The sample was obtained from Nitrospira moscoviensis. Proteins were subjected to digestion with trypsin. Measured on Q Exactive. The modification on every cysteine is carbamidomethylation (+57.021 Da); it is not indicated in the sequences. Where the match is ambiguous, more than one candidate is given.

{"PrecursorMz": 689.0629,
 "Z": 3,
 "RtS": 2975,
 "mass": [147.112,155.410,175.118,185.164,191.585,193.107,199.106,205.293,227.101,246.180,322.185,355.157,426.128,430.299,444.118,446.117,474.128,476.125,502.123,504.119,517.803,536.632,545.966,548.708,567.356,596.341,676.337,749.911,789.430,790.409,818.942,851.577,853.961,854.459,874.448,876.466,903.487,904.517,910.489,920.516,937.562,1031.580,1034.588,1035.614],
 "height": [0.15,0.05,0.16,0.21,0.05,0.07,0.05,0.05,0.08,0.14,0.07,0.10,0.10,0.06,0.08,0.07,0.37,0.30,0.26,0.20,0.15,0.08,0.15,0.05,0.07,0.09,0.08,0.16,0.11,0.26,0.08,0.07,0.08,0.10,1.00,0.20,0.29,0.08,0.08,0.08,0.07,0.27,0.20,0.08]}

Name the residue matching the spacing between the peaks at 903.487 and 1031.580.
The separation is 128.093, consistent with lysine (K) at residue mass 128.095.

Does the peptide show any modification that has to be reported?
No modifications to list.

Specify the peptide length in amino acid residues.
17 residues long.

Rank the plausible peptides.
LVYREELKPEQLHALVK
Probability correct: 99%

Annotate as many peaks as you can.
903.487 -> b7, 1031.580 -> b8, 790.409 -> b6, 185.164 -> a2, 1034.588 -> y9, 749.911 -> b12++, 147.112 -> y1, 517.803 -> y9++, 246.180 -> y2, 854.459 -> b14++ M+1, 355.157 -> internal PEQ, 676.337 -> internal PEQLHA, 853.961 -> b14++, 910.489 -> b15++, 920.516 -> y8-NH3, 322.185 -> b5-H2O++, 567.356 -> y5, 430.299 -> y4

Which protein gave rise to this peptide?
Uncharacterized protein (NITMOv2_3422, A0A0K2GG25), residues 140 to 156.

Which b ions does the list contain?
b6, b7, b8, b12, b14 and b15.

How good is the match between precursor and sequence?
The calculated m/z is 689.0650, so the error is -3.0 ppm.